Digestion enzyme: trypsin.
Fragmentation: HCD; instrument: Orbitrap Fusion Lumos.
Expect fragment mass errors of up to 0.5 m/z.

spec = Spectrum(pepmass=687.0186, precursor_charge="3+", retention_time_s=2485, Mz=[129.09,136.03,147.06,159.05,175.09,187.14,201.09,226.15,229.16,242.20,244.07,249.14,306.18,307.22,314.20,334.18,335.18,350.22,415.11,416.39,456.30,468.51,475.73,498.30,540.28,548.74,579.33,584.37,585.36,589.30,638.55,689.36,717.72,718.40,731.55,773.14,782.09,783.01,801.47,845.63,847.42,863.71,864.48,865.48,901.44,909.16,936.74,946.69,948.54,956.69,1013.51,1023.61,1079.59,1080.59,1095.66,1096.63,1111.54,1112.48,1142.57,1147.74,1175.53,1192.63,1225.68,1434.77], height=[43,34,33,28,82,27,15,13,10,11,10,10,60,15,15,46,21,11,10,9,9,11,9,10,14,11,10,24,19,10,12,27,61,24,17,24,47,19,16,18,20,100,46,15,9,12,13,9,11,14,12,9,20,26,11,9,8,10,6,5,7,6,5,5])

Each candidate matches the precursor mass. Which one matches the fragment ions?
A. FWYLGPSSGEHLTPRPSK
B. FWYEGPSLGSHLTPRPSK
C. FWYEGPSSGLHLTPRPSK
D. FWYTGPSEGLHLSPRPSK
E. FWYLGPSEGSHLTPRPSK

It's B: FWYEGPSLGSHLTPRPSK. Matching the b and y ions to the spectrum gives 9 for A, 14 for B, 12 for C, 10 for D and 11 for E.

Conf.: very strong, 98%
Interpreted peaks:
  129.09 y(1)-H2O
  136.03 immonium Y
  147.06 y(1)
  159.05 immonium W
  244.07 y(4)++
  306.18 a(2)
  314.20 y(3)-NH3
  334.18 b(2)
  468.51 y(8)++
  540.28 y(10)++
  584.37 y(5)
  689.36 y(13)++
  717.72 y(14)++
  773.14 y(15)-H2O++
  782.09 y(15)++
  863.71 y(16)++
  956.69 y(17)++
  1079.59 y(10)
  1175.53 y(11)-NH3
  1192.63 y(11)